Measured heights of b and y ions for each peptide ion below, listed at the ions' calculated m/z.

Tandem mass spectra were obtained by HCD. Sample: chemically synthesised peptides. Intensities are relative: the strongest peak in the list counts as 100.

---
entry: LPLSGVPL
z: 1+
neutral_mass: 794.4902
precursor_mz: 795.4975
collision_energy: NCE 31
mzs: [211.144, 229.155, 324.228, 328.223, 411.260, 468.282, 567.350, 664.403, 682.413]
intensities: [29, 53, 12, 4, 10, 40, 100, 3, 4]
assignment: ["b(2)", "y(2)", "b(3)", "y(3)", "b(4)", "b(5)", "b(6)", "b(7)", "y(7)"]

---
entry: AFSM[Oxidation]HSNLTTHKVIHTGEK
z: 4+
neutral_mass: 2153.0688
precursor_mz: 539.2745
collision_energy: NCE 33
mzs: [147.113, 219.113, 333.177, 434.225, 456.269, 524.799, 567.973, 571.283, 575.322, 616.984, 622.280, 625.846, 645.995, 684.367, 695.018, 739.410, 782.926, 783.436, 851.455, 911.531, 1048.590]
intensities: [48, 30, 24, 46, 17, 30, 48, 33, 17, 7, 4, 26, 78, 35, 48, 9, 52, 100, 59, 37, 7]
assignment: ["y(1)", "b(2)", "y(3)", "y(4)", "y(8)²⁺", "y(9)²⁺", "y(15)³⁺", "y(5)", "y(10)²⁺", "y(16)³⁺", "b(11)²⁺", "y(11)²⁺", "y(17)³⁺", "y(6)", "y(18)³⁺", "y(13)²⁺", "y(14)²⁺", "y(7)", "y(15)²⁺", "y(8)", "y(9)"]

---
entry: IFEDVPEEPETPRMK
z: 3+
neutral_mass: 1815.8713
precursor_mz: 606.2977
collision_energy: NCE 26
mzs: [147.113, 261.160, 390.202, 429.729, 494.250, 505.229, 531.307, 604.298, 607.298, 632.355, 656.832, 714.345, 761.397, 770.370, 778.867, 852.401, 858.450, 987.493, 1116.535, 1213.588]
intensities: [2, 18, 2, 9, 3, 6, 4, 4, 100, 4, 13, 13, 2, 6, 46, 24, 18, 4, 2, 9]
assignment: ["y(1)", "b(2)", "b(3)", "y(7)²⁺", "y(8)²⁺", "b(4)", "y(4)", "b(5)", "y(10)²⁺", "y(5)", "y(11)²⁺", "y(12)²⁺", "y(6)", "b(13)²⁺", "y(13)²⁺", "y(14)²⁺", "y(7)", "y(8)", "y(9)", "y(10)"]

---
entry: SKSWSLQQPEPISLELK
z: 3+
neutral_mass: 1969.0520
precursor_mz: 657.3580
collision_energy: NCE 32
mzs: [147.113, 216.134, 245.126, 260.197, 303.166, 345.184, 389.239, 400.250, 409.214, 473.243, 489.246, 502.324, 513.297, 521.769, 576.278, 586.291, 589.356, 689.362, 691.359, 702.440, 799.492, 817.420, 834.454, 945.479, 1025.588, 1171.574]
intensities: [14, 14, 1, 13, 4, 3, 6, 21, 10, 6, 9, 6, 11, 1, 10, 1, 24, 15, 1, 6, 100, 17, 3, 18, 52, 3]
assignment: ["y(1)", "b(2)", "b(4)²⁺", "y(2)", "b(3)", "b(6)²⁺", "y(3)", "y(7)²⁺", "b(7)²⁺", "b(8)²⁺", "b(4)", "y(4)", "y(9)²⁺", "b(9)²⁺", "b(5)", "b(10)²⁺", "y(5)", "b(6)", "b(12)²⁺", "y(6)", "y(7)", "b(7)", "y(14)²⁺", "b(8)", "y(9)", "b(10)"]

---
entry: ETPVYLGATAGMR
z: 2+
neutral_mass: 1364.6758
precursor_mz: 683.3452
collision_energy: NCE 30
mzs: [175.119, 231.098, 328.150, 363.181, 427.219, 434.218, 470.239, 535.266, 568.300, 590.282, 606.303, 618.824, 663.324, 703.366, 776.408, 939.472, 1038.540, 1135.593]
intensities: [4, 6, 2, 4, 4, 6, 2, 11, 44, 4, 12, 2, 100, 3, 54, 76, 10, 21]
assignment: ["y(1)", "b(2)", "b(3)", "y(3)", "b(4)", "y(4)", "y(9)²⁺", "y(5)", "y(11)²⁺", "b(5)", "y(6)", "y(12)²⁺", "y(7)", "b(6)", "y(8)", "y(9)", "y(10)", "y(11)"]

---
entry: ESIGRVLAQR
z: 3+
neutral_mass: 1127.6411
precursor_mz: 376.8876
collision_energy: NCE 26
mzs: [175.119, 303.178, 371.738, 374.215, 400.248, 456.791, 487.299, 500.307, 586.367]
intensities: [3, 4, 4, 27, 100, 27, 11, 12, 2]
assignment: ["y(1)", "y(2)", "y(6)²⁺", "y(3)", "y(7)²⁺", "y(8)²⁺", "y(4)", "y(9)²⁺", "y(5)"]